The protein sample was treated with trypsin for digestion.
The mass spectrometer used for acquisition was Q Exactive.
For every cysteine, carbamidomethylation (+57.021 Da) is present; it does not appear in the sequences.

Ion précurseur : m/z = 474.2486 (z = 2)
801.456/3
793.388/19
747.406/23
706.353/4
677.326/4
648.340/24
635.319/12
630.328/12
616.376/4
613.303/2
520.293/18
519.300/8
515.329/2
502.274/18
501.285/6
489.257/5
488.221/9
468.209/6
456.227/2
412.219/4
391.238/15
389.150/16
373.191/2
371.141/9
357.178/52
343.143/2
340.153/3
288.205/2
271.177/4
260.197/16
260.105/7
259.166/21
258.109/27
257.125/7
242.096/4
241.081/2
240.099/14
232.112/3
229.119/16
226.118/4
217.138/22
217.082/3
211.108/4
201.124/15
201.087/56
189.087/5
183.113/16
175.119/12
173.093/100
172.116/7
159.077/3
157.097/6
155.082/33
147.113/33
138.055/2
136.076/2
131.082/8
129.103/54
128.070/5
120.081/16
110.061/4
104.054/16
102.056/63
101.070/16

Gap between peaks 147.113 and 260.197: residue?
With a residue mass of 113.084, leucine or isoleucine (L/I) matches the gap of 113.084.

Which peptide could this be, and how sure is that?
{"AEVEQMIK": "very strong, 99%"}

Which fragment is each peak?
147.11: y1 | 260.20: y2 | 391.24: y3 | 519.30: y4 | 648.34: y5 | 747.41: y6 | 201.09: b2 | 129.10: y1-H2O | 501.29: y4-H2O | 502.27: y4-NH3 | 630.33: y5-H2O | 173.09: a2 | 357.18: internal VEQ | 371.14: internal EQM-H2O | 373.19: internal QMI | 389.15: internal EQM | 488.22: internal VEQM | 101.07: immonium Q | 102.06: immonium E | 104.05: immonium M

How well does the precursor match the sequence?
theoretical_mz=474.2470; error=+3.5 ppm.

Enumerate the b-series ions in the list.
b2.